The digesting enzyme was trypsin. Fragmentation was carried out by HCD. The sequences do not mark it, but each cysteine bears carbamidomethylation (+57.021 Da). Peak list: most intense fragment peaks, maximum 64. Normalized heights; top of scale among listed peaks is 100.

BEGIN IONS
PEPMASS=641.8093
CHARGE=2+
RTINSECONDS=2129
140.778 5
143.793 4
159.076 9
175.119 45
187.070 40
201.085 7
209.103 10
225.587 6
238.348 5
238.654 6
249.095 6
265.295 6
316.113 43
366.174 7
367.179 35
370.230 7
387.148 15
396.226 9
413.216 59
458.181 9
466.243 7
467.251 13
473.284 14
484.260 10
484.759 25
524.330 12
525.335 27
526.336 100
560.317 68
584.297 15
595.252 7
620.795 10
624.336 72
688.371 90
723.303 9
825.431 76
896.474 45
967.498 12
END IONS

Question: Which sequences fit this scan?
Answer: DAEAAHQSGAGLR (confidence 0.99)

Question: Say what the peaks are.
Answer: 159.076 is a2; 175.119 is y1; 187.070 is b2; 201.085 is AE internal; 209.103 is AH internal; 316.113 is b3; 387.148 is b4; 413.216 is y8^2; 458.181 is b5; 473.284 is y5; 484.260 is y10^2; 560.317 is y6; 584.297 is y12^2; 595.252 is b6; 688.371 is y7; 723.303 is b7; 825.431 is y8; 896.474 is y9; 967.498 is y10

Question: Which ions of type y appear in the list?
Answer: y1, y5, y6, y7, y8, y9, y10 and y12.

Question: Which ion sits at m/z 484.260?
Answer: The signal at m/z 484.260 corresponds to y10^2, namely the last 10 residues (AAHQSGAGLR), charge 2+.

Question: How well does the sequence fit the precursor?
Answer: Calculated m/z 641.8104 implies an error of -1.7 ppm.